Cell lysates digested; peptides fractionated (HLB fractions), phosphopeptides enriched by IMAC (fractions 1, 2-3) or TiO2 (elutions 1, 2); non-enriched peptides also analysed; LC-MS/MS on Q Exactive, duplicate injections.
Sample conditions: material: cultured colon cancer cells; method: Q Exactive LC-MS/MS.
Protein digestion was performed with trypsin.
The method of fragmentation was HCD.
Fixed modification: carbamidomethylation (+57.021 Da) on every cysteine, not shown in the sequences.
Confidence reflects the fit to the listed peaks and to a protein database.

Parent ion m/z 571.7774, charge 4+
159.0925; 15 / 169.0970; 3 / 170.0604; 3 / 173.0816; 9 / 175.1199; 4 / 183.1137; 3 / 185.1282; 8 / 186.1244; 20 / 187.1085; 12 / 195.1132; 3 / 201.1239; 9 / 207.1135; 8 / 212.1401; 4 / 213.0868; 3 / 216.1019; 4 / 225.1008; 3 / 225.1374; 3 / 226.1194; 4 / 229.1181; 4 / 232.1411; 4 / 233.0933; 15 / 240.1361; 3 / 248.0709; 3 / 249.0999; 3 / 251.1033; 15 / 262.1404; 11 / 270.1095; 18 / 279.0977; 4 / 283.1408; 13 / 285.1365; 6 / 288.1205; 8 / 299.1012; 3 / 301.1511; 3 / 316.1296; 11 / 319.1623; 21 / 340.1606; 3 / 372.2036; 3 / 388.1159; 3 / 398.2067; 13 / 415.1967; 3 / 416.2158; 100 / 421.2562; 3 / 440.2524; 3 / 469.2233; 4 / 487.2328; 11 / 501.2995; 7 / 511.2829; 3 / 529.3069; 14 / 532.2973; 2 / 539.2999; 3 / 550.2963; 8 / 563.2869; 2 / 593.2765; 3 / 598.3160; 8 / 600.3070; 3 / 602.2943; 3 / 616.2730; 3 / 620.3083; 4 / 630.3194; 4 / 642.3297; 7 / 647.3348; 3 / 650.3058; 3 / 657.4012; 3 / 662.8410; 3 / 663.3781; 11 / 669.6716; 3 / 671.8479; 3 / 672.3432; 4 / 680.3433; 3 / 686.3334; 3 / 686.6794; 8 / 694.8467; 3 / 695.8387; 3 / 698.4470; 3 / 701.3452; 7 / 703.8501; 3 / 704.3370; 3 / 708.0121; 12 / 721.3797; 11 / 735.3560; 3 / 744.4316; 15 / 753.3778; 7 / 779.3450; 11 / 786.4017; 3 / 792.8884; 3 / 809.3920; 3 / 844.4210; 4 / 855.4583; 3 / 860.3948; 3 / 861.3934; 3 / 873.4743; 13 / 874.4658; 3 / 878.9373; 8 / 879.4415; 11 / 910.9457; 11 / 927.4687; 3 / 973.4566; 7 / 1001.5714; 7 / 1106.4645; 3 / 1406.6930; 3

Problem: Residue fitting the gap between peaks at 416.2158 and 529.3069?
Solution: The interval measures 113.0911 and matches leucine or isoleucine (L/I), residue mass 113.0841.

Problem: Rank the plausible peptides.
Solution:
  YDGKWEVEEM[+15.9949]KESKLPGDK, probability 99%

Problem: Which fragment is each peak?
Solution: y2 = 262.14 | y3 = 319.16 | y4 = 416.22 | y5 = 529.31 | y6 = 657.40 | y7 = 744.43 | y8 = 873.47 | y9 = 1001.57 | y12 = 1406.69 | y12^2+ = 703.85 | y13^2+ = 753.38 | y15^2+ = 910.95 | b2 = 279.10 | b5 = 650.31 | b6 = 779.35 | y3-18 = 301.15 | y4-18 = 398.21 | y5-18 = 511.28 | y8-18 = 855.46 | y11-18^2+ = 630.32 | y12-64^2+ = 671.85 | y12-18^2+ = 694.85 | y14-17^2+ = 809.39 | b7-18 = 860.39 | b7-17 = 861.39 | a2 = 251.10 | internal GK = 186.12 | internal EV-28 = 201.12 | internal EV = 229.12 | internal PGD = 270.11 | internal WE = 316.13 | internal GKW = 372.20 | internal DGKW = 487.23 | immonium W = 159.09 | y12-64^2+ iso1 = 672.34

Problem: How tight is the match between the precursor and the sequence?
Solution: The m/z should be 571.7755 in theory, so the error is +3.3 ppm.

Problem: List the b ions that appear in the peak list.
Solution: b2, b5 and b6.

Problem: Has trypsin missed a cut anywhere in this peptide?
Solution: Yes: after K4, K11 and K14 (3 in all).